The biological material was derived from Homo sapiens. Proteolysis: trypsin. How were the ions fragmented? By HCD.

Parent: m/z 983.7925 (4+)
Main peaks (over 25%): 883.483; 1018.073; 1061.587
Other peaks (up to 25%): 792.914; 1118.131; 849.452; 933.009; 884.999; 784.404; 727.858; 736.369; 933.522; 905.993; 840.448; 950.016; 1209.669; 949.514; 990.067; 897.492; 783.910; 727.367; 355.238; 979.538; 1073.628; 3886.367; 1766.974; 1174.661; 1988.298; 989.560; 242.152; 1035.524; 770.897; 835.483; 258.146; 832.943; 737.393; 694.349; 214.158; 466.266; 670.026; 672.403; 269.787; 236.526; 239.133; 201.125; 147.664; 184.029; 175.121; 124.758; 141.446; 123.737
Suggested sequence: QLLQSAHKESSFDIILSGLVPGSTTLHSAEILAEIAR (good)
Mods: none
Elemental formula: C174H287N47O56
Monoisotopic mass: 3931.1055 Da
Precursor error: +9.0 ppm
Intensity explained: 83%
Bond coverage: 13 of 36
Protein: Anamorsin (CIAPIN1, Q6FI81)
Position in protein: 49-85
Residues the ladder does not order: Q1-L2, Q4-D13, P21-L26, H27-I31, L32-A36
Peak labels:
175.121	y1
201.125	int. LS
214.158	a2
242.152	b2
258.146	int. KE
355.238	b3
466.266	b4-17
672.403	y6
727.367	b13-18(2+)
727.858	b13-17(2+)
736.369	b13(2+)
783.910	b14-18(2+)
784.404	b14-17(2+)
792.914	b14(2+)
840.448	b15-18(2+)
849.452	b15(2+)
883.483	y17(2+)
897.492	b16-17(2+)
905.993	b16(2+)
933.009	y18(2+)
949.514	b17(2+)
950.016	b17(2+)+i
979.538	precursor-17(4+)
989.560	y19(2+)
990.067	y19(2+)+i
1018.073	y20(2+)
1061.587	y21(2+)
1118.131	y22(2+)
1174.661	y23(2+)
1209.669	y11